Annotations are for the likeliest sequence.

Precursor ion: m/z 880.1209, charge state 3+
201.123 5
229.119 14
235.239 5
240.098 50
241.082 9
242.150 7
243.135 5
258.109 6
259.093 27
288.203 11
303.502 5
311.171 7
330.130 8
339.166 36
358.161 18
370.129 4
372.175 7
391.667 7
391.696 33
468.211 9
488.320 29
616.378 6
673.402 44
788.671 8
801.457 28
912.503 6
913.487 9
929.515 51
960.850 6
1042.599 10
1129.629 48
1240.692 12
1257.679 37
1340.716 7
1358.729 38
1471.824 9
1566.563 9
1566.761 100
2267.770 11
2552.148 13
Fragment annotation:
int(SL) 201.123
int(VE) 229.119
b2 240.098
int(EE-H2O) 241.082
int(LQ) 242.150
int(EL) 243.135
int(QE) 258.109
int(EE) 259.093
y2 288.203
a3 311.171
int(EEA) 330.130
b3 339.166
int(VEE) 358.161
int(EEL) 372.175
b4 468.211
y4 488.320
y5 616.378
y6 673.402
y7 801.457
y16-NH3++ 913.487
y8 929.515
y9 1042.599
y10 1129.629
y12-H2O 1340.716
y12 1358.729
y13 1471.824
Likeliest peptide: [Gln->pyro-Glu]-QQVEEAQEELLTQSLQQGQSLIR 90%
PTMs: cyclisation to pyroglutamate on the N-terminus
Elemental formula: C111H184N32O42
Calculated monoisotopic mass: 2637.3246 Da
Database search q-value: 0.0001
Measured neutral mass: 2637.341 Da
Residues the ladder does not order: Q1-Q2, E5-L10, T12-Q13, S20-L21, I22-R23

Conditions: Organism: Schistosoma mansoni. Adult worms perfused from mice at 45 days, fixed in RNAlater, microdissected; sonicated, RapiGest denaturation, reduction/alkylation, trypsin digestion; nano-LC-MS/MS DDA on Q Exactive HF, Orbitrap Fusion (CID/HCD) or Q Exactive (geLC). The sample: material: esophageal fragment; time: adult, 45 days after mouse infection. The digest was prepared with trypsin.